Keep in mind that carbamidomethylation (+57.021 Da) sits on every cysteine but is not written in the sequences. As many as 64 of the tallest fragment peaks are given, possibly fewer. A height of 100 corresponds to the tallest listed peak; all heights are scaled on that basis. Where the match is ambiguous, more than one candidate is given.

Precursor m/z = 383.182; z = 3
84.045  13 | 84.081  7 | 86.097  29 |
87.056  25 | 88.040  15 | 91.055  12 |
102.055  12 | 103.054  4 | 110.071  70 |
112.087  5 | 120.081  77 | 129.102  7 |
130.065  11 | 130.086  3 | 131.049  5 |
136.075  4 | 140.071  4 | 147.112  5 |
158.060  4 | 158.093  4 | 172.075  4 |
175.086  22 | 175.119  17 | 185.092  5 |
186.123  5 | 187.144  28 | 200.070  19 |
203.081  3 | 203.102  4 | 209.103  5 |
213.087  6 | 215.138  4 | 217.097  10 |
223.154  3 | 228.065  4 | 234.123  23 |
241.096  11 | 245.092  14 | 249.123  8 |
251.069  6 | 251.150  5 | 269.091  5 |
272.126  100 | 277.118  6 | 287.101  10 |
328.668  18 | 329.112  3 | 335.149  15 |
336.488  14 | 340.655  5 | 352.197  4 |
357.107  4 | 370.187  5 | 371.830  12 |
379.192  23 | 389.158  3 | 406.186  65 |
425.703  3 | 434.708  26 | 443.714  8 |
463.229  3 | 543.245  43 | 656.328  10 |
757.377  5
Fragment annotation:
- 84.045: imm(E-H2O)
- 86.097: imm(L/I)
- 87.056: a1
- 102.055: imm(E)
- 110.071: imm(H)
- 112.087: imm(R-NH3)
- 120.081: imm(F)
- 158.093: y1-NH3
- 175.119: y1
- 187.144: int(TL-CO)
- 209.103: int(HA)
- 215.138: int(TL)
- 223.154: int(LH-CO)
- 234.123: a2
- 245.092: b2-NH3
- 249.123: int(FE-CO)
- 251.150: int(LH)
- 272.126: y4++
- 277.118: int(FE)
- 328.668: y5++
- 335.149: y2
- 352.197: int(TLH)
- 370.187: y6-H2O++
- 379.192: y6++
- 389.158: y3-NH3
- 406.186: y3
- 434.708: y7-H2O++
- 443.714: y7++
- 543.245: y4
- 656.328: y5
- 757.377: y6
Potential peptides:
#1 NFETLHACR	high, 99%
Calculated monoisotopic mass: 1146.5240 Da | Intensity explained: 74% | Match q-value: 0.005 | Measured neutral mass: 1146.524 Da

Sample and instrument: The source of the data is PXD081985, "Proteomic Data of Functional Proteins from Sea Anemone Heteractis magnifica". Sample details: organism: Heteractis magnifica; material: tentacle tissue. The proteins had been digested by trypsin. Fragmentation by HCD; spectra measured on Q Exactive.